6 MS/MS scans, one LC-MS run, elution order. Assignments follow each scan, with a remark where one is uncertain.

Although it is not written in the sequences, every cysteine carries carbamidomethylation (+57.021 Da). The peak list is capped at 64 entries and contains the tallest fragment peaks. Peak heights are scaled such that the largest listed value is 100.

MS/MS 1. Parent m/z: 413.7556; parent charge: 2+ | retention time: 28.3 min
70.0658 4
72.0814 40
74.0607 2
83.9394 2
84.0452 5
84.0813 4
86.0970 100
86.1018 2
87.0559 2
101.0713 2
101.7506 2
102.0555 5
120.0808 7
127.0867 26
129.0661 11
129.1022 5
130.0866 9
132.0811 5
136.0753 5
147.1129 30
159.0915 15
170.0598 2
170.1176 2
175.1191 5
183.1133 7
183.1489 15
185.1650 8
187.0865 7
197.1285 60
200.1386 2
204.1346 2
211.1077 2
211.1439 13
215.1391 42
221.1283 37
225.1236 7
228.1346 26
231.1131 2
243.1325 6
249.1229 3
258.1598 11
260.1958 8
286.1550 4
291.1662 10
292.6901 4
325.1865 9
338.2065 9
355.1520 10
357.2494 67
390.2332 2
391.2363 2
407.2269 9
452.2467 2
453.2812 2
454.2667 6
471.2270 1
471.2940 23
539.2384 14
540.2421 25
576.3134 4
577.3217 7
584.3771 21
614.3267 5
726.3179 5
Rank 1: EILNPIK, probability 0.85 or other, probability 0.15
Assigned peaks: 147.1129 = y1 | 260.1958 = y2 | 357.2494 = y3 | 471.2940 = y4 | 584.3771 = y5 | 292.6901 = y5^2+ | 243.1325 = b2 | 129.1022 = y1-H2O | 130.0866 = y1-NH3 | 453.2812 = y4-H2O | 454.2667 = y4-NH3 | 225.1236 = b2-H2O | 338.2065 = b3-H2O | 452.2467 = b4-H2O | 102.0555 = a1 | 215.1391 = a2 | 183.1489 = internal-PI-CO | 200.1386 = internal-LN-CO | 211.1439 = internal-PI | 228.1346 = internal-LN | 325.1865 = internal-LNP | 70.0658 = imm P | 84.0452 = imm E-H2O | 84.0813 = imm K-NH3 | 86.0970 = imm L/I | 87.0559 = imm N

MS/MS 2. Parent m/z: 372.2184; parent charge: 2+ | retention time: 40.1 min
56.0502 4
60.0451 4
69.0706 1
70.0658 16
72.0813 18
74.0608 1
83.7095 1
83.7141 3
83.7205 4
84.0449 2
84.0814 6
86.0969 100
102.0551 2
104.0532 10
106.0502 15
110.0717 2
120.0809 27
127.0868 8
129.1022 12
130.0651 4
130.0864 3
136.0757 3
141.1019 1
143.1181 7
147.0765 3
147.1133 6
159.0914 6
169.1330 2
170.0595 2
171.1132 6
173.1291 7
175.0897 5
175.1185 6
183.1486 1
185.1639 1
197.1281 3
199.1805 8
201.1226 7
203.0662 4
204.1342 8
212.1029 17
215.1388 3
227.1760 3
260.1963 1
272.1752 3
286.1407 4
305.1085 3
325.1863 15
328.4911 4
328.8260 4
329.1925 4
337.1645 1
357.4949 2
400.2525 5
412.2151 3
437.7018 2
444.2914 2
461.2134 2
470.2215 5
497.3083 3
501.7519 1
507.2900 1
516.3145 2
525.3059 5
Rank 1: not identified

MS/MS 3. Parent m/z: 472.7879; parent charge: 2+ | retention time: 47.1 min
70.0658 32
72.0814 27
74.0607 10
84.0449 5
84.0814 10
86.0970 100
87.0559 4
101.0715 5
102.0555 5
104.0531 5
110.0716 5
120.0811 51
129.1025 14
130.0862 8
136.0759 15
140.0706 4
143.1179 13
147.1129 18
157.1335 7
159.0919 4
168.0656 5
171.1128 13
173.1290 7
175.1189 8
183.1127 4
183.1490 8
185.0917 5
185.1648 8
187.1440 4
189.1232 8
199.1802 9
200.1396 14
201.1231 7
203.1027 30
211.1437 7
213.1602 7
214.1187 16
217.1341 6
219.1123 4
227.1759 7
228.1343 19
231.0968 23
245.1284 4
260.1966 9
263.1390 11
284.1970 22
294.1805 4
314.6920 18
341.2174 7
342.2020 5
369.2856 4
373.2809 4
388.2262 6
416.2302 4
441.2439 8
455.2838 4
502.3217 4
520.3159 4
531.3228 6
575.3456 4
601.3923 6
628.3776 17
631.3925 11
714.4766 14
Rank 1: TEILDIIK, probability 0.35 or TIELDIIK, probability 0.35 or other, probability 0.30
Assigned peaks for the leading candidate: 147.1129 = y1 | 260.1966 = y2 | 373.2809 = y3 | 601.3923 = y5 | 714.4766 = y6 | 231.0968 = b2 | 129.1025 = y1-H2O | 130.0862 = y1-NH3 | 74.0607 = a1 | 203.1027 = a2 | 342.2020 = internal-ILD | 455.2838 = internal-ILDI | 84.0449 = imm E-H2O | 84.0814 = imm K-NH3 | 86.0970 = imm L/I | 102.0555 = imm E

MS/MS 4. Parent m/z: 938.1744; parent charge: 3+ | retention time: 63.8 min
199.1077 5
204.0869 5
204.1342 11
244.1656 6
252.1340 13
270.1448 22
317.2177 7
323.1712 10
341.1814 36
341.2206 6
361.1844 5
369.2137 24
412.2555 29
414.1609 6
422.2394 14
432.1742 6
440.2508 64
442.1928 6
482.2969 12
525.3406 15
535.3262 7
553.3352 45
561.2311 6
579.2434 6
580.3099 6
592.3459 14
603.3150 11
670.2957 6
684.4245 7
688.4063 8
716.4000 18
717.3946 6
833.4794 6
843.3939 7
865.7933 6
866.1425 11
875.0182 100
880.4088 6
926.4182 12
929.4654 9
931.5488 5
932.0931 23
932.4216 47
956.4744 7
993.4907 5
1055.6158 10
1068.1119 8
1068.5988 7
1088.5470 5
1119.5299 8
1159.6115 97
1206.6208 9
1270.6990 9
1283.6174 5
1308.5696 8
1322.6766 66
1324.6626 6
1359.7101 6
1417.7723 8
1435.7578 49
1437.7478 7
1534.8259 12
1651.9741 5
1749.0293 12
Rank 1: SNTEFVGSEIPPNLTSVTVLGVAQKPK, probability 0.90
Assigned peaks: 244.1656 = y2 | 1651.9741 = y16 | 1749.0293 = y17 | 875.0182 = y17^2+ | 931.5488 = y18^2+ | 1068.1119 = y21^2+ | 432.1742 = b4 | 579.2434 = b5 | 412.2555 = y8-NH3^2+ | 414.1609 = b4-H2O | 561.2311 = b5-H2O

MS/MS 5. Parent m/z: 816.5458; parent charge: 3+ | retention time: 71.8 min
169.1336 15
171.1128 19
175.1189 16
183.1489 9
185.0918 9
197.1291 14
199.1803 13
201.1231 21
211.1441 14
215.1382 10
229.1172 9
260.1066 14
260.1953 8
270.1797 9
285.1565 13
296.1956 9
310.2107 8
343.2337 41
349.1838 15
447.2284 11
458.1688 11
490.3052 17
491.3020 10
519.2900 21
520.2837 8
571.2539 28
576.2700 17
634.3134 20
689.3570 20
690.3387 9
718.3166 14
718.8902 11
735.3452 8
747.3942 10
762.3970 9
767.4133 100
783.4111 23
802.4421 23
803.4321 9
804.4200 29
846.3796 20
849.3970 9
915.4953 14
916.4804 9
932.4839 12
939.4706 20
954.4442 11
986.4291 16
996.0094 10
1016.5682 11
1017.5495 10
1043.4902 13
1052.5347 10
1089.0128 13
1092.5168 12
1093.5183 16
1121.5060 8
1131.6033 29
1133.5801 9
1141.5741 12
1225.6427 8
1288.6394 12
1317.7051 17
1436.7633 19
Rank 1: no reliable match

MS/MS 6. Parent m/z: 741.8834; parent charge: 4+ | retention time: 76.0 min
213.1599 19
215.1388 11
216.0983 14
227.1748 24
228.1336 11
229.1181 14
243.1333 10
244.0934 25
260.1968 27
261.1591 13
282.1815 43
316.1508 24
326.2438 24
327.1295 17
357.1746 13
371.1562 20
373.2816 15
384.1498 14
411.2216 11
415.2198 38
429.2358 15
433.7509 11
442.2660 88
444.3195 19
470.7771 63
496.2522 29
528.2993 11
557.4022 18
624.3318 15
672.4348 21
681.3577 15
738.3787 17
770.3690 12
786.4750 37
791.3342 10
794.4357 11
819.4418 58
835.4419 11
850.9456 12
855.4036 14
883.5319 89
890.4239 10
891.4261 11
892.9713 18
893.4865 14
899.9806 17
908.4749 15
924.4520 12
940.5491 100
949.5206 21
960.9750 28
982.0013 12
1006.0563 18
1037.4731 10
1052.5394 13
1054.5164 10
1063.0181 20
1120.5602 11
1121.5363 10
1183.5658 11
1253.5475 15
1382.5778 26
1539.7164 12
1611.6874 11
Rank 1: not identified

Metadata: Species: Psylliodes chrysocephalus. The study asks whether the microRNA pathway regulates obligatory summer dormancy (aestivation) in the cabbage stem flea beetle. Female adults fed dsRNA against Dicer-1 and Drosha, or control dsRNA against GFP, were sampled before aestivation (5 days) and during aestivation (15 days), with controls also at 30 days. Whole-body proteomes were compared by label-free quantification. The sample: material: whole body, adult females (pool of 4). Digest: trypsin. Fragmentation by HCD; spectra measured on Q Exactive.